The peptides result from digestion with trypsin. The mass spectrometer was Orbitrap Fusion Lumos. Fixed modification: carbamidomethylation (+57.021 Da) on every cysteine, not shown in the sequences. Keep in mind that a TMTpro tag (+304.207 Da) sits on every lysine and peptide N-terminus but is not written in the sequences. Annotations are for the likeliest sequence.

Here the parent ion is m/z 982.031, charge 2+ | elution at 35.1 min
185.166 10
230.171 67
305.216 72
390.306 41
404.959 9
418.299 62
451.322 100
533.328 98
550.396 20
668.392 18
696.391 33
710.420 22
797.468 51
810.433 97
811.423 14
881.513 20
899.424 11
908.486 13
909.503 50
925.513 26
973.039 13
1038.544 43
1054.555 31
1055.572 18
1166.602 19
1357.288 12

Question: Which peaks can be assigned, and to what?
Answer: 305.216 is intact tag, 390.306 is a_1, 418.299 is b_1, 451.322 is y_1, 533.328 is b_2, 668.392 is a_3, 696.391 is b_3, 710.420 is y_3, 810.433 is b_4, 881.513 is a_5, 908.486 is y_5-NH3, 909.503 is b_5, 925.513 is y_5, 1038.544 is b_6, 1054.555 is y_6, 1166.602 is b_7

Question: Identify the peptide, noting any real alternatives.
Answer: IDYNVEQSCVK
Assignment confidence: 99%

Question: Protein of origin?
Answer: Syntaxin-16 (Stx16, Q8BVI5), residues 272 to 282.

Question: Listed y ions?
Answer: y1, y3, y5 and y6.